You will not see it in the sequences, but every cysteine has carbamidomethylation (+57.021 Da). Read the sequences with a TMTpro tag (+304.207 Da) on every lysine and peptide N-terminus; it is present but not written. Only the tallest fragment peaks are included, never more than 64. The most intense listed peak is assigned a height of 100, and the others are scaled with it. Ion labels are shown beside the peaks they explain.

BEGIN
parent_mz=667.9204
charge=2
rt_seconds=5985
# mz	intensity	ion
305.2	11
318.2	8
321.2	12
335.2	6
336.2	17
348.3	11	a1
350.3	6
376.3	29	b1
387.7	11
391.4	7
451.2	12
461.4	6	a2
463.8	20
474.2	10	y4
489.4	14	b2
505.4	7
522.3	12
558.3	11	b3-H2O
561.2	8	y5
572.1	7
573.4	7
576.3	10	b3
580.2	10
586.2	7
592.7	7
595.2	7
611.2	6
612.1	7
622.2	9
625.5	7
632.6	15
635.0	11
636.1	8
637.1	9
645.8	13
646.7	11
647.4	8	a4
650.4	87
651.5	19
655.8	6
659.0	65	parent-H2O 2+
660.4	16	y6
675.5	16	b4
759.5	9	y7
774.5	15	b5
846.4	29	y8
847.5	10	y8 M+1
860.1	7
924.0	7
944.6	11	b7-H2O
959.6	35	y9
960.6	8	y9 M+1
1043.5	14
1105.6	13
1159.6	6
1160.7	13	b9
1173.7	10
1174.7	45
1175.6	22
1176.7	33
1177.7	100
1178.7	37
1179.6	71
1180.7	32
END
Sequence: ALSVVSTVVR (secure)
Monoisotopic mass: 1333.8254 Da
Error: +0.6 ppm
Matched intensity: 30%
Backbone bonds with an ion: 7 of 9
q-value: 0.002
Protein match: E3 ubiquitin-protein ligase MYCBP2 (MYCBP2, O75592)
Position in protein: 1909-1918
Precursor neutral mass: 1333.826 Da
Order not fixed by the main ion series: T7-V9

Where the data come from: The origin of the sample is Homo sapiens. The sample: strain: HEK293; material: streptavidin pulldown of cell lysate; extract: biotinylated proteins (BASU proximity labelling, streptavidin enrichment); mixed conditions: ZIKV sfRNA-BoxB or control RNA motif, Zika virus or mock infection. The proteins underwent trypsin digestion. Run on Q Exactive HF, fragmented with CID. Fragment m/z values are accurate only to about 0.5.